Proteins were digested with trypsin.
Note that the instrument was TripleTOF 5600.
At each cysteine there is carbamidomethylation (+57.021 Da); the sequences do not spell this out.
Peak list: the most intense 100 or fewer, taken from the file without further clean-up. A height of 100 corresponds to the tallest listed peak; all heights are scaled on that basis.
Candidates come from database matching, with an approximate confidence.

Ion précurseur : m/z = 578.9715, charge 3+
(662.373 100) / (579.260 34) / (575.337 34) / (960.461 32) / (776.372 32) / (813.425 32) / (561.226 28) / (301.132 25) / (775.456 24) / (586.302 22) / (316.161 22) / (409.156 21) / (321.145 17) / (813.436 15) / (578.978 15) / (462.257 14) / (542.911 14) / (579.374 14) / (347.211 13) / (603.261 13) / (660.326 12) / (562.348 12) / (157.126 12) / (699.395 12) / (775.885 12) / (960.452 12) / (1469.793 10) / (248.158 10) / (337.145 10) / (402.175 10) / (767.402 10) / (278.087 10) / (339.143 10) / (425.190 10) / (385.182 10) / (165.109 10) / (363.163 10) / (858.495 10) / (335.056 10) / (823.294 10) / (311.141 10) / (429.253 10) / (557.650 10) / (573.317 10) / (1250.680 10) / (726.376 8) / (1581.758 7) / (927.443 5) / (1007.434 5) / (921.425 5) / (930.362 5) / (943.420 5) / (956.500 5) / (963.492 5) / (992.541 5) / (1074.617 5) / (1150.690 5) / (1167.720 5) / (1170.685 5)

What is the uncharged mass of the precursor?
The calculation (m/z − 1.00728) × 3 returns 1733.893 Da.

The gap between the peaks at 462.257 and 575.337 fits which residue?
The interval measures 113.080 and matches leucine or isoleucine (L/I), residue mass 113.084.

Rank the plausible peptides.
AIYHTLNM[Oxidation]LSLDVTK (0.99)

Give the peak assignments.
248.158: y2 | 402.175: internal YHT | 462.257: y4 | 575.337: y5 | 578.978: parent³⁺ | 586.302: b5 | 662.373: y6 | 699.395: b6 | 775.456: y7 | 775.885: y13²⁺ | 813.425: b7 | 858.495: y8-CH4SO | 943.420: b8-NH3 | 960.461: b8 | 1250.680: y11

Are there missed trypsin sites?
Missed cleavages: none.

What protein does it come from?
V-type proton ATPase subunit a2 (VHA-a2, Q9SJT7), residues 326 to 340; the same sequence is also encoded elsewhere (other genes: 5).